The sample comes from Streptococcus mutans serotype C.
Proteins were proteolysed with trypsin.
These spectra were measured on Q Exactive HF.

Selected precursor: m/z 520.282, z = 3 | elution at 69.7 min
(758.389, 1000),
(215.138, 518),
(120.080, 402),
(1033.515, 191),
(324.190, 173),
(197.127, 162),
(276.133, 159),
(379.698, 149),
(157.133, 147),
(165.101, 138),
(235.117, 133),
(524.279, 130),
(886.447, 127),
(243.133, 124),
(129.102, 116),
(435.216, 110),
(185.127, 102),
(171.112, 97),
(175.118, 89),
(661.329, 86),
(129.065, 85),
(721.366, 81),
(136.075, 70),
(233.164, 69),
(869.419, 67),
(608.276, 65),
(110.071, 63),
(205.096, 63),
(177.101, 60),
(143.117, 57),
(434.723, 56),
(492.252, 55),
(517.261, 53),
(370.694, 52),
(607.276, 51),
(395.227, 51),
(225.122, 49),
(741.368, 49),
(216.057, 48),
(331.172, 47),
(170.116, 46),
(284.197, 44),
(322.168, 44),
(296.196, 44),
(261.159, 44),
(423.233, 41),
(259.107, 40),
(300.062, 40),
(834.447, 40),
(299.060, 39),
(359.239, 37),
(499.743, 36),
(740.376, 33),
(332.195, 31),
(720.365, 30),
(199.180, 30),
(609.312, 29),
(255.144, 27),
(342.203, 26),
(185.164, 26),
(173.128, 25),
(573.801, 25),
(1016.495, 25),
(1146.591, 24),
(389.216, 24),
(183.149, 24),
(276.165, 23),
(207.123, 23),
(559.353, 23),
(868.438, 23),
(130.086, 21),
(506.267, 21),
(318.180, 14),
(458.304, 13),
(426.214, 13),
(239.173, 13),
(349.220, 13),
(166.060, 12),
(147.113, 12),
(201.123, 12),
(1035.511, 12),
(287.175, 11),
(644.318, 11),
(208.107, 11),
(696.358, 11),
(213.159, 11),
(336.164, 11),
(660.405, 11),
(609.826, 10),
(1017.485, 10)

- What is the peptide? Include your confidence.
  EIVAIFQPHTFTR
ID confidence: 0.99

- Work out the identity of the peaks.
  175.12  y(1)
276.17  y(2)
423.23  y(3)
524.28  y(4)
331.17  y(5)²⁺
758.39  y(6)
379.70  y(6)²⁺
886.45  y(7)
1033.52  y(8)
517.26  y(8)²⁺
1146.59  y(9)
573.80  y(9)²⁺
243.13  b(2)
342.20  b(3)
506.27  y(4)-H2O
322.17  y(5)-H2O²⁺
740.38  y(6)-H2O
741.37  y(6)-NH3
370.69  y(6)-H2O²⁺
868.44  y(7)-H2O
869.42  y(7)-NH3
434.72  y(7)-H2O²⁺
435.22  y(7)-NH3²⁺
1016.50  y(8)-NH3
225.12  b(2)-H2O
324.19  b(3)-H2O
395.23  b(4)-H2O
215.14  a(2)
143.12  internal VA-CO
157.13  internal AI-CO
171.11  internal VA
185.13  internal AI
185.16  internal IV-CO
207.12  internal PH-CO
213.16  internal IV
233.16  internal IF-CO
235.12  internal PH
261.16  internal IF
276.13  internal FQ
284.20  internal IVA
332.20  internal AIF
336.16  internal PHT
389.22  internal IFQ
110.07  imm H
120.08  imm F
Probably mixed in: GFLLDGYPR, charge 2, m/z 519.27; its peaks: b(2) 205.10, b(3) 318.18, y(4) 492.25, y(5) 607.28, y(6) 720.37